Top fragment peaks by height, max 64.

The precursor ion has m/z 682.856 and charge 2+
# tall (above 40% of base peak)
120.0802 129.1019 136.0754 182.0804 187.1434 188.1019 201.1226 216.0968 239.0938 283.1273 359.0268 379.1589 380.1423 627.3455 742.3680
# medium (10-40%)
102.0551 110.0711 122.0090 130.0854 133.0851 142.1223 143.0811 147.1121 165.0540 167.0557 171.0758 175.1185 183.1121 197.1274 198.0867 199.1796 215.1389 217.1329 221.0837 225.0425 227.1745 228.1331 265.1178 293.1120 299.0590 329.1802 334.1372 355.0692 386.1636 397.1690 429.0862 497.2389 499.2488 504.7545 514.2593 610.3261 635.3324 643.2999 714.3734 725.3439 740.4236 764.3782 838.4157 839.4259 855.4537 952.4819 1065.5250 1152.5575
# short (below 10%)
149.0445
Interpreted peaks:
y1 +Y: 182.08
y2 +T: 283.13
y3 +N: 397.17
b6: 643.30
b7 +V: 742.37
b8 +L: 855.45
y2-H2O: 265.12
y3-H2O: 379.16
y3-NH3: 380.14
b7-NH3: 725.34
a2: 201.12
a7: 714.37
int INT: 329.18
int GDNV: 386.16
immonium Y: 136.08
Candidate sequences: {"DIKGDNVLINTY": "very high, 99%"}
Chemical formula: C60H97N15O21; Theoretical neutral mass: 1363.6983 Da; Cleavages seen: 6 of 11; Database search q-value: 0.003; Source protein: mitogen-activated protein kinase kinase kinase (MAP3K5, A0A8C0M897); Residues: 795-806; Observed mass: 1363.697 Da; Termini: one end was not made by the enzyme; Order not fixed by the main ion series: D1-N6

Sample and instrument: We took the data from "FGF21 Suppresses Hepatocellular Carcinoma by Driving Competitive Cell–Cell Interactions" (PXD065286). Source organism: Canis lupus familiaris. Protease for the digest: trypsin. The measurements were made on Q Exactive.